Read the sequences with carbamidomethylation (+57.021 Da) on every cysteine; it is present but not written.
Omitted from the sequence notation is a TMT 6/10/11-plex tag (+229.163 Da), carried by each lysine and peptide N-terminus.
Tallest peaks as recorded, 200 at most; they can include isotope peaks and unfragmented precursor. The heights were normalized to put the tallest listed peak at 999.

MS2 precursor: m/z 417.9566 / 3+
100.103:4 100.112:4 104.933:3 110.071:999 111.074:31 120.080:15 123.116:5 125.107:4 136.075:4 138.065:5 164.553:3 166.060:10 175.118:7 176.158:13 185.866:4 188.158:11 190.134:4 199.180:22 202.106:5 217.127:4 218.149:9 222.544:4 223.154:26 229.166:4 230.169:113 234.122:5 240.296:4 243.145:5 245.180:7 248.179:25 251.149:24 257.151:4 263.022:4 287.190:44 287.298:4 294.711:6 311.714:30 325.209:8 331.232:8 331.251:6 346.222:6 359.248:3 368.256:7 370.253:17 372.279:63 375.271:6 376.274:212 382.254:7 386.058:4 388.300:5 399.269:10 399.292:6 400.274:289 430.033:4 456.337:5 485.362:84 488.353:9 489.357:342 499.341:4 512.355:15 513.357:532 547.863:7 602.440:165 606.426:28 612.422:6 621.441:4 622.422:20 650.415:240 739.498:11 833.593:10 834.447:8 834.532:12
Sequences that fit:
#1 GLIHLLK, 90%
#2 GILHLIK, 5%
The I/L forms fit the peaks equally well.
PTMs: only the fixed ones
Molecular formula: C54[13C]8H108N12[15N]2O12
Calculated monoisotopic mass: 1250.8480 Da
Error: -0.0 ppm
Observed mass: 1250.848 Da
Assigned peaks (top candidate):
110.071,imm H
111.074,imm H+i
223.154,internal IH-CO
230.169,cleaved tag
245.180,y2(2+)
251.149,internal IH
287.190,b1
359.248,y1-NH3
370.253,y4(2+)
372.279,a2
376.274,y1
382.254,b5(2+)
400.274,b2
485.362,a3
489.357,y2
513.357,b3
602.440,y3
622.422,a4
650.415,b4
739.498,y4

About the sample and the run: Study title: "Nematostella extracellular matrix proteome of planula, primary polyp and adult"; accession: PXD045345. Material from Nematostella vectensis was analysed. Conditions of this sample: material: decellularized mesoglea (extracellular matrix). Proteins were digested with trypsin. Measured on Q Exactive.